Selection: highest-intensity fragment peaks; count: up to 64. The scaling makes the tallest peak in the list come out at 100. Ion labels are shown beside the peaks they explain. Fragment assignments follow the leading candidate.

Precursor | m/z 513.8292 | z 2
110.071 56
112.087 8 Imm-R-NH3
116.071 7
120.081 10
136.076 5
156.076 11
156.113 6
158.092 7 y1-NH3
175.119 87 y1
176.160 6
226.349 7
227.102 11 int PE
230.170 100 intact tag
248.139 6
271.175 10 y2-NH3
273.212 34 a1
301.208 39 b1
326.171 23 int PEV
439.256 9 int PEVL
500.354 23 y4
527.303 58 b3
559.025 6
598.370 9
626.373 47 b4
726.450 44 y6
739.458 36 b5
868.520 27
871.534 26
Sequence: [TMT6plex]-APEVLLR
Certainty: low, 45%
Next best: [TMT6plex]-APEVILR (low, 45%)
These differ only by I and L, which have the same mass.

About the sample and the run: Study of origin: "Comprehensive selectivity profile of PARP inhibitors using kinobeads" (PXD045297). The sample derives from Homo sapiens. Sample conditions: material: lysate mix of HEK293, K-562, HepG2 cells and placenta; method: kinobeads pull-down, TMT labelled. Digestion enzyme: trypsin.